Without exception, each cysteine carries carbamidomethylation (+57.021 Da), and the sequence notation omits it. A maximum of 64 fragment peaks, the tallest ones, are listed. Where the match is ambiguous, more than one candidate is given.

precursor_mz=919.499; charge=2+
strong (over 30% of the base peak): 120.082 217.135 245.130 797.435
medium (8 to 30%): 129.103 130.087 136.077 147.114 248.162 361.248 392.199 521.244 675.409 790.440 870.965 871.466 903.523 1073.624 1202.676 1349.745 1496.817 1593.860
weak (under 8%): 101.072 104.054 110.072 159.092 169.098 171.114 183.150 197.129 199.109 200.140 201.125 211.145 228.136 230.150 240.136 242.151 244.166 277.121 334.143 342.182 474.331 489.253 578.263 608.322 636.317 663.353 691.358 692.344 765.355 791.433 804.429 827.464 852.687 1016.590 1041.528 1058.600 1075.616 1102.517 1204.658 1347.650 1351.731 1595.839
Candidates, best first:
1. PFPFFEGLLDNSIITK [near certain]
Mods: none
Chemical formula: C89H132N18O24
Calculated mass: 1836.9662 Da
Bonds covered: 14 of 15
From protein: Sp110 nuclear body protein (SP110, Q9HB58)
Protein's organism: Homo sapiens
Order taken from the database: N11-S12
What each peak is:
120.082 imm F
129.103 y1-H2O
130.087 y1-NH3
147.114 y1
171.114 int(GL)
201.125 int(SI)
217.135 a2
230.150 y2-H2O
245.130 b2
248.162 y2
277.121 int(FE)
334.143 int(FEG)
342.182 b3
361.248 y3
392.199 int(FPF)
474.331 y4
489.253 b4
521.244 int(PFFE)
578.263 int(PFFEG)
636.317 b5
675.409 y6
765.355 b6
790.440 y7
797.435 y14^2+
870.965 y15^2+
871.466 y15^2+ isotope
903.523 y8
1016.590 y9
1073.624 y10
1202.676 y11
1347.650 b12-NH3
1349.745 y12
1496.817 y13
1593.860 y14

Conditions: Taxonomy: Homo sapiens. Experimental condition: material: cell line; strain: TYKNU. Proteins were digested with trypsin. The data were collected using HCD fragmentation.